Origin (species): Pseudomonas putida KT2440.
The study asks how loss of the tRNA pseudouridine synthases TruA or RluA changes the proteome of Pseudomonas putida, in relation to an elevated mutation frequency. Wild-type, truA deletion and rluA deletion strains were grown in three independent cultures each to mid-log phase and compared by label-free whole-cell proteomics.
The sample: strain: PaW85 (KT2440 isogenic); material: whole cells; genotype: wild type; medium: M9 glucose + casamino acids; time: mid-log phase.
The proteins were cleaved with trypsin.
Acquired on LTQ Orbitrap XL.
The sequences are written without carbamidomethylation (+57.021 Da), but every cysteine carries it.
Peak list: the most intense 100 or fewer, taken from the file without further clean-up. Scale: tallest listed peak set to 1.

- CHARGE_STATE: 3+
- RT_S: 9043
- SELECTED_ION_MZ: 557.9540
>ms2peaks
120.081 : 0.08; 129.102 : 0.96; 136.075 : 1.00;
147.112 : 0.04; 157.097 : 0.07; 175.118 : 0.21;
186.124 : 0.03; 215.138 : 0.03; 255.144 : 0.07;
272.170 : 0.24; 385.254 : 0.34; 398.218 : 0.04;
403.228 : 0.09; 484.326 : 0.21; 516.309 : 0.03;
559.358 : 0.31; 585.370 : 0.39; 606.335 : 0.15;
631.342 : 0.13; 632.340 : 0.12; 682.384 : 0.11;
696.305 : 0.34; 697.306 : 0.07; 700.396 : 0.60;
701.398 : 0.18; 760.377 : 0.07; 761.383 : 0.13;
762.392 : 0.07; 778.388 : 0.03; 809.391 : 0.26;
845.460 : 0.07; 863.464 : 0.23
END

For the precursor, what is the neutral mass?
It is 1670.840 Da, since (m/z − 1.00728) × 3 gives that value.

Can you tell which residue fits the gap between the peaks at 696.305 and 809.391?
Gap of 113.086 observed, consistent with residue mass 113.084 for leucine or isoleucine (L/I).

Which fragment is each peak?
175.118 -> y1, 272.170 -> y2, 385.254 -> y3, 484.326 -> y4, 585.370 -> y5, 700.396 -> y6, 863.464 -> y7, 696.305 -> b6, 809.391 -> b7, 255.144 -> y2-NH3, 682.384 -> y6-H2O, 120.081 -> imm F, 136.075 -> imm Y, 697.306 -> b6 iso1, 701.398 -> y6 iso1

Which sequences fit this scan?
EHFGPQLYDTVIPR (prob. 99%)

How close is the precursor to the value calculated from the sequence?
Since the calculated m/z is 557.9545, the error works out to -0.9 ppm.